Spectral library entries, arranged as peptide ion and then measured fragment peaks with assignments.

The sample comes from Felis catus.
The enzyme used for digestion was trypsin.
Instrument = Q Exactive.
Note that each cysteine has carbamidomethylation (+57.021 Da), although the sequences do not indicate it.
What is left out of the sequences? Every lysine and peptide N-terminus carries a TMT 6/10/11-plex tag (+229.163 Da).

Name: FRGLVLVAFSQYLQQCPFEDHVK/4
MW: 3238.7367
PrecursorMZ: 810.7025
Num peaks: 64
101.071 14 Imm-Q
103.055 6
110.072 5 Imm-H
120.081 100 Imm-F
133.043 6 Imm-C(cam)
136.076 31 Imm-Y
146.092 6
175.119 4
191.118 6 int. AF-CO
207.113 4 int. FS-CO
216.098 17 int. SQ
217.134 6
219.113 6 int. AF
230.170 15 tag ion
235.107 5 int. FS
239.114 4
240.098 4
242.150 7 int. LQ
249.160 6
257.124 7 int. QQ
264.134 5
288.134 8
289.097 5 int. QC
306.716 5
356.252 19
370.209 4 int. LQQ
376.276 34 y1
379.161 6 int. SQY
391.771 25
400.128 5
400.276 10
405.213 5 int. QYL
465.306 7
473.329 5
475.344 18 y2
499.344 25
500.341 6
508.822 6
550.801 26 y7++
612.425 67
622.300 5 y8-NH3++
630.815 15 y8++
654.383 5
685.839 7 y9-H2O++
686.337 15 y9-NH3++
694.847 5 y9++
695.351 7 y9++ isotope
711.498 48
727.428 11 y4
749.866 10 y10-H2O++
750.363 23 y10-NH3++
758.874 9 y10++
759.387 5
782.535 57
815.419 12 y11++
856.476 6 y5
896.948 8 y12++
929.604 10
998.612 4
1003.535 4 y6
1016.626 4
1100.596 26 y7
1102.582 5
1260.621 9 y8
Confidence: 90%